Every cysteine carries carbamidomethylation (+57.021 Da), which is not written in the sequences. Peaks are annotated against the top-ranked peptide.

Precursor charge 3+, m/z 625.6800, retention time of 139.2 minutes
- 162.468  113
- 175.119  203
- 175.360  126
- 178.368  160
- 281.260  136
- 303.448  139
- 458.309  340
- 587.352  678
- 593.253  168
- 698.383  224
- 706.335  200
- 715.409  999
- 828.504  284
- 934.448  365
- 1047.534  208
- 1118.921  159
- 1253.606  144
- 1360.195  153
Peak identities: 175.119 y1 +R, 458.309 y4 +AIV, 587.352 y5 +E, 715.409 y6 +Q, 828.504 y7 +L, 593.253 b5, 706.335 b6 +L, 934.448 b8 +LD, 1047.534 b9 +L, 698.383 y6-NH3
Sequences that fit:
#1 FTTDQLLDLLQEAIVR [99%]
Elemental formula: C84H139N21O27 | Monoisotopic mass: 1874.0149 Da | Mass error: +1.7 ppm | Explained intensity: 76% | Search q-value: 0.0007 | Protein's organism: Arabidopsis thaliana | Order not fixed by the main ion series: F1-Q5, L7-D8, A13-V15

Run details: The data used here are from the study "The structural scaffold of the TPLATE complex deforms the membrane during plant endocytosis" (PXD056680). The biological material was derived from Arabidopsis thaliana. Enzyme: trypsin.